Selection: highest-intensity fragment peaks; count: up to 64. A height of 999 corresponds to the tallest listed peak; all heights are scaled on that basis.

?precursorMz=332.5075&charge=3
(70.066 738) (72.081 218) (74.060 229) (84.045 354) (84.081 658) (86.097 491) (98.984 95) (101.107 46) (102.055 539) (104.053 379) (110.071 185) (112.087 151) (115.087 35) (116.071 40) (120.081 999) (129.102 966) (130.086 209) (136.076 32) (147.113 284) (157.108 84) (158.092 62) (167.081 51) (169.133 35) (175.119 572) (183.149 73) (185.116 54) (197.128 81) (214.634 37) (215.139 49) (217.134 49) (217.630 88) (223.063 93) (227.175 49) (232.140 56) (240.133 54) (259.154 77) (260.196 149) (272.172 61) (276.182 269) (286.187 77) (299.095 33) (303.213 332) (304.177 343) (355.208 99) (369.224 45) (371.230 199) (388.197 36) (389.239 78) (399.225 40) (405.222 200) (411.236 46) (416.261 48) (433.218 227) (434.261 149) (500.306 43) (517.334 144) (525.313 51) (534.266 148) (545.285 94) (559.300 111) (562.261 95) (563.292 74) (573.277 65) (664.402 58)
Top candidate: RFEEMKR
Confidence in the match: 99%
Modified residues: none
Chemical formula: C42H70N14O12S
Calculated mass: 994.5018 Da
Matched intensity: 50%
Backbone bonds with an ion: 5 of 6
Taxon: Schistosoma mansoni
Fragment ions: {"120.081": "imm F", "84.081": "imm K-NH3", "175.119": "y(1)", "102.055": "imm E", "104.053": "imm M", "84.045": "imm E-H2O", "304.177": "b(2)", "303.213": "y(2)", "276.182": "a(2)", "433.218": "b(3)", "405.222": "a(3)", "112.087": "imm R-NH3", "534.266": "a(4)", "562.261": "b(4)", "545.285": "y(4)-H2O", "217.630": "y(3)^2+", "157.108": "y(1)-H2O", "286.187": "y(2)-NH3", "563.292": "y(4)", "158.092": "y(1)-NH3", "101.107": "imm K"}

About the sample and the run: The sample material stems from Schistosoma mansoni. Sample conditions: material: male head; time: adult, 45 days after mouse infection; sex: male. The enzyme used for digestion was trypsin.